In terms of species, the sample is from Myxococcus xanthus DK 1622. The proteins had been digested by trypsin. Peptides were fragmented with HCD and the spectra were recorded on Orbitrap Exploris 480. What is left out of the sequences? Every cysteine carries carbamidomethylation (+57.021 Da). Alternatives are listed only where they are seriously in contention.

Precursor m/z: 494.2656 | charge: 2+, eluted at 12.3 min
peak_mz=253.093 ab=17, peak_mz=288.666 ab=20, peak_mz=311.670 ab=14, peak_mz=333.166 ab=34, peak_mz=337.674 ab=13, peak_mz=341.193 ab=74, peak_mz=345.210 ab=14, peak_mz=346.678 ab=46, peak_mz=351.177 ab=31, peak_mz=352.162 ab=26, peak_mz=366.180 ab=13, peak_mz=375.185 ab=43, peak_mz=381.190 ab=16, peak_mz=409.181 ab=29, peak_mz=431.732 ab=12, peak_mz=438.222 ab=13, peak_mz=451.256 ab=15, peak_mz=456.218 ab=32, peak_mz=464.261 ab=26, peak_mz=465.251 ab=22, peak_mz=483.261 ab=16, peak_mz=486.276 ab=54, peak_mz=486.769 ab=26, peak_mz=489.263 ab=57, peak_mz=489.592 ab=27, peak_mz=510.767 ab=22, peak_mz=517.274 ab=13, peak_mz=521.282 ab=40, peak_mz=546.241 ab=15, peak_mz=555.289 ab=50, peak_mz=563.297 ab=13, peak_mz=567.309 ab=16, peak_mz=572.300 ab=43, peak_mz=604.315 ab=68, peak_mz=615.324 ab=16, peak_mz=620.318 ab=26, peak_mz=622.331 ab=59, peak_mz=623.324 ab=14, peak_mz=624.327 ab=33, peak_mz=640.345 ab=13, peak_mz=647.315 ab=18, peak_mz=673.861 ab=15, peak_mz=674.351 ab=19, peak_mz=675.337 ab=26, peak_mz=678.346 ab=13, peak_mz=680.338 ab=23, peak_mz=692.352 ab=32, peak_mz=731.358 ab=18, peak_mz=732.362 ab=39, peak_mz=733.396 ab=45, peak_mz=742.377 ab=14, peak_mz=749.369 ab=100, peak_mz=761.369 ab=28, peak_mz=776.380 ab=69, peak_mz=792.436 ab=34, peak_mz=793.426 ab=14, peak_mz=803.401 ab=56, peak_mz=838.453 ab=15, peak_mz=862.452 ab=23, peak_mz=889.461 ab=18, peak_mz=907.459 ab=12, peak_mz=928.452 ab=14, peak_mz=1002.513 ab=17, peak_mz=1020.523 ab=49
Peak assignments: 517.274 y5, 604.315 y6 +S, 675.337 y7 +A, 732.362 y8 +G, 803.401 y9 +A, 742.377 b9
Putative peptide: ALAGASGVDAR (0.90)
Elemental formula: C40H70N14O15; Calculated mass: 986.5145 Da; Mass error: +2.2 ppm; Explained intensity: 12%; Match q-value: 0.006; Species: Myxococcus xanthus; Residues whose order the peaks leave open: A1-L2, G7-D9, A10-R11